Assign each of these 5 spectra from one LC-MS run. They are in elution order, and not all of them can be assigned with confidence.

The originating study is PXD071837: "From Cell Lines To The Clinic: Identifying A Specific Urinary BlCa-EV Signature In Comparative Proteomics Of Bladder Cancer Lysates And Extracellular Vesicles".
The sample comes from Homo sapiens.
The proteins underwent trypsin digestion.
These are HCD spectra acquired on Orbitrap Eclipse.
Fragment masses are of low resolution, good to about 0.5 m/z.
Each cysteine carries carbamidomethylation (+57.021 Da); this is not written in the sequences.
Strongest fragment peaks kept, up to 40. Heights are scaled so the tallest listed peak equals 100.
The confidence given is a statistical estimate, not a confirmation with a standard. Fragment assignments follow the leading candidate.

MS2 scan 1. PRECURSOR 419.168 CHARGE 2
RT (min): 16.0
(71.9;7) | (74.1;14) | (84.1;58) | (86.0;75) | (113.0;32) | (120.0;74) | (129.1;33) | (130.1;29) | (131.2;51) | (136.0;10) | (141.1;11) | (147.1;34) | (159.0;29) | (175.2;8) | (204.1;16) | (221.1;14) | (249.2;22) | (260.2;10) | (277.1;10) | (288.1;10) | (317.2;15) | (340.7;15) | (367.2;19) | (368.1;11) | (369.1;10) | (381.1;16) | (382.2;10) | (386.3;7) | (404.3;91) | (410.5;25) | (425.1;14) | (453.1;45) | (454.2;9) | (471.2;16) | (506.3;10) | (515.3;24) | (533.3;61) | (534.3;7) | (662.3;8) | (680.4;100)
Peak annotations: none made
Proposed sequence: not identified

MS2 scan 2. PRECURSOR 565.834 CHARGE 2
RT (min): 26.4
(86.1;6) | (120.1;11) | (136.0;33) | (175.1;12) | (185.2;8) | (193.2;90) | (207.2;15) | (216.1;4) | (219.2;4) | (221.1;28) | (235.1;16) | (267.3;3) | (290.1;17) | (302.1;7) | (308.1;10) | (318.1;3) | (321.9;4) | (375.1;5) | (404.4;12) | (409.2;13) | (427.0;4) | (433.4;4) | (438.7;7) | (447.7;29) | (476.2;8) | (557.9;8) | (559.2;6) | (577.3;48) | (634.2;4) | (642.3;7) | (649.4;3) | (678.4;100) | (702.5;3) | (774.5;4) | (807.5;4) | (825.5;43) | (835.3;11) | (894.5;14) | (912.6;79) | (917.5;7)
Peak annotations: none made
Proposed sequence: unassigned

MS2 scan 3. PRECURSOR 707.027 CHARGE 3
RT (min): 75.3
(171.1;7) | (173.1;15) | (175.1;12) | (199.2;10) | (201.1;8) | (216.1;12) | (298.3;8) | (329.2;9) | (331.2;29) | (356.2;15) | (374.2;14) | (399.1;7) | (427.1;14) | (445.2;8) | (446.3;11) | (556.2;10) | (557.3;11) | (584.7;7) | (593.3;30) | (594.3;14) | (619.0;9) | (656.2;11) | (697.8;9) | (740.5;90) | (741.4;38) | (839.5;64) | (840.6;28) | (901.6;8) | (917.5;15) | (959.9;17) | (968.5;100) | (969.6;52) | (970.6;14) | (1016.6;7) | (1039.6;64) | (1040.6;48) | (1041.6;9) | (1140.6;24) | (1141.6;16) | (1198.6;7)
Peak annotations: none made
Proposed sequence: no confident match

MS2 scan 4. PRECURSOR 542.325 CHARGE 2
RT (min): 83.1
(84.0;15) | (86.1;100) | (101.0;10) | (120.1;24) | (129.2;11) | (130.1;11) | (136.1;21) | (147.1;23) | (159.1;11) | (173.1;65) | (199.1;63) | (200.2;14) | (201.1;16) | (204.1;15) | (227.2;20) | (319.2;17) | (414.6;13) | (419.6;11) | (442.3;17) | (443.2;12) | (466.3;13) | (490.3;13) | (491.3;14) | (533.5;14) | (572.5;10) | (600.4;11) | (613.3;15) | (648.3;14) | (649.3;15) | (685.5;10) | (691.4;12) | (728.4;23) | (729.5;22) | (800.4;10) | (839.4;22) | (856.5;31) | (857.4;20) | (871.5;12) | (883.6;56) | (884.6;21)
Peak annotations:
- 147.1: y1
- 600.4: y5
- 883.6: y8
- 442.3: y8++
- 201.1: b2
- 129.2: y1-H2O
- 466.3: b5-H2O
- 173.1: a2
- 533.5: parent-H2O++
- 86.1: immonium L/I
- 884.6: y8 iso1
Proposed sequence: SLGPENLLLK
Match confidence: 0.60

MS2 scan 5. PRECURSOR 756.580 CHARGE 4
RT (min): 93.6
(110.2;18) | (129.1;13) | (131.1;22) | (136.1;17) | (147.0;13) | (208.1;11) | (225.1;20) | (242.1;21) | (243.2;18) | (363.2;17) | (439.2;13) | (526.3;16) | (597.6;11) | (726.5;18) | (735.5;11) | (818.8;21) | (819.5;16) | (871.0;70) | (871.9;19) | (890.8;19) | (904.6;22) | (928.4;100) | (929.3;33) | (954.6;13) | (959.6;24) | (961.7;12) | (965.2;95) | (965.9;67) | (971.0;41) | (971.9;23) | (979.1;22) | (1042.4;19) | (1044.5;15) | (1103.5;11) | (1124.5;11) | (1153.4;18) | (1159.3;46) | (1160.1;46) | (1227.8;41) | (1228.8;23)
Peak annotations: none made
Proposed sequence: no confident match